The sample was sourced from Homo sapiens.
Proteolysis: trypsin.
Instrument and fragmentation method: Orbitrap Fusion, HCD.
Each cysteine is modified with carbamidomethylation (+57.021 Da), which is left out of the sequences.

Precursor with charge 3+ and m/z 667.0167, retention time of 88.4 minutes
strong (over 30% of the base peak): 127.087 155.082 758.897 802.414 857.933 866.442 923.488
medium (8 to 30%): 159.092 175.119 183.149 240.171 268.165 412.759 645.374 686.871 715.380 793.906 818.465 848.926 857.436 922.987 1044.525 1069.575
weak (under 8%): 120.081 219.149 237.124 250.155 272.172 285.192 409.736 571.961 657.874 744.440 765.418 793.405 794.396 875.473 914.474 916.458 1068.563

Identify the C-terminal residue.
Arginine, written R.

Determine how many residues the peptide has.
Residues: 18.

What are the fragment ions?
127.087 [a2+], 155.082 [b2+], 175.119 [y1+], 240.171 [a3+], 250.155 [b3-H2O+], 268.165 [b3+], 272.172 [y2+], 409.736 [y6++], 686.871 [y11++], 715.380 [y12++], 758.897 [y13++], 793.405 [y14-H2O++], 793.906 [y14-NH3++], 802.414 [y14++], 818.465 [y6+], 857.436 [y15-H2O++], 857.933 [y15-NH3++], 866.442 [y15++], 914.474 [y16-NH3++], 916.458 [y7-NH3+], 922.987 [y16++], 923.488 [y16++ iso1], 1044.525 [y8-NH3+]

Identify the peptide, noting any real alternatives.
GPIQSSGPTIQDYLNRPR
ID confidence: confident, 99%
Alternative assignments: n/a

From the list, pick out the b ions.
b2 and b3.

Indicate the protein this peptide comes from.
Protein FAM133B (FAM133B, Q5BKY9), residues 21 to 38.

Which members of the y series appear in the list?
y1, y2, y6, y11, y12, y13, y14, y15 and y16.